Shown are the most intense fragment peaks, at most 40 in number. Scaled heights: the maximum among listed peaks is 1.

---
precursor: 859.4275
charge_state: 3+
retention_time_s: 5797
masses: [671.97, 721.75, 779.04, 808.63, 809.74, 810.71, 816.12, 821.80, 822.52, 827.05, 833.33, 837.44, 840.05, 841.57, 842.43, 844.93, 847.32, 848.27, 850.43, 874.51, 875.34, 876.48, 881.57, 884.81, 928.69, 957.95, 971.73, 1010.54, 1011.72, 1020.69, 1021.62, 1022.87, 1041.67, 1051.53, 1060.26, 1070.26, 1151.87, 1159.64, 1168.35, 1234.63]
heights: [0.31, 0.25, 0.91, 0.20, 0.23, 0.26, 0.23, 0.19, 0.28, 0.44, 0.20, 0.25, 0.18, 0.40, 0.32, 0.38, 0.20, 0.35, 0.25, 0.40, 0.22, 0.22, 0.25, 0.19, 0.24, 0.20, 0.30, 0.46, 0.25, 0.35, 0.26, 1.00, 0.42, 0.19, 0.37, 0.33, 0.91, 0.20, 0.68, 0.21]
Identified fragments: {"810.71": "y6", "881.57": "y7 +A", "1010.54": "y8 +E", "848.27": "b13 2+", "1159.64": "b9-NH3", "957.95": "y15 2+ or b15 2+", "1011.72": "y8 isotope"}
Candidates, best first:
#1 (cam)-IEFSKEQQEDFKEAFLLFDR, 0.20
#2 IEFSKEQQEDFK(cam)EAFLLFDR, 0.10
These differ only in where the modification sits.
Observed mass: 2575.261 Da

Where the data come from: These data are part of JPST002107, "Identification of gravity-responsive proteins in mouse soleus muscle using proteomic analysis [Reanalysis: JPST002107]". Species sampled: Mus musculus. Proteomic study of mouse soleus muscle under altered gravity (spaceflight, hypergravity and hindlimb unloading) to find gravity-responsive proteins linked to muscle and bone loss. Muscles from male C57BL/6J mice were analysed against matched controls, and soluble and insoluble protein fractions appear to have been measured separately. The sample: strain: C57BL/6J; material: soleus muscle; treatment: hypergravity. For digestion, trypsin was used. Instrument of acquisition: LTQ Orbitrap Elite. MS2 resolution: low (0.5 m/z tolerance).